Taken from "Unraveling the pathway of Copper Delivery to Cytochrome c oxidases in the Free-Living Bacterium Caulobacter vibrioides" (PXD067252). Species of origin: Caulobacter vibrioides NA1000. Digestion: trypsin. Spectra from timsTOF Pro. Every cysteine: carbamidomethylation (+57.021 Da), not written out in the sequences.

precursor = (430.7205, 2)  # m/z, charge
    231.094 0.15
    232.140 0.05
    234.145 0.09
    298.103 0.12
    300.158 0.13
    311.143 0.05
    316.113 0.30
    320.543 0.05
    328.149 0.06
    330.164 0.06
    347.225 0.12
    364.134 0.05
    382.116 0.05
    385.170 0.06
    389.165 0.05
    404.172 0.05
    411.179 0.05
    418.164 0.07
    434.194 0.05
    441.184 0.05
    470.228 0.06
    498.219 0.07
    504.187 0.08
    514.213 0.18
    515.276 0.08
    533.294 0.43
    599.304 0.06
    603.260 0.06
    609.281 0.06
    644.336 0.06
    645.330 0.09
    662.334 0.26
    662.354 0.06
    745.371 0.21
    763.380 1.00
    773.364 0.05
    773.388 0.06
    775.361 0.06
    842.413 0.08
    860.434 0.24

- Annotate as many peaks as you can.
  y2 234.145, internal EGE-H2O 298.103, a3 300.158, internal EGE 316.113, b3 328.149, internal ELS 330.164, y3 347.225, b4 385.170, b5 514.213, y5-H2O 515.276, y5 533.294, b6-H2O 609.281, y6 662.334, y7-H2O 745.371, y7 763.380, parent 860.434

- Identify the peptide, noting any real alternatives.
  PTEGELSK, near certain

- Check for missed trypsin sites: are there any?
  Missed sites: 0.

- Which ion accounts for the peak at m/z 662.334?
  m/z 662.334, ion y6, the last 6 residues (EGELSK), charge 1+.

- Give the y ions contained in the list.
  y2, y3, y5, y6 and y7.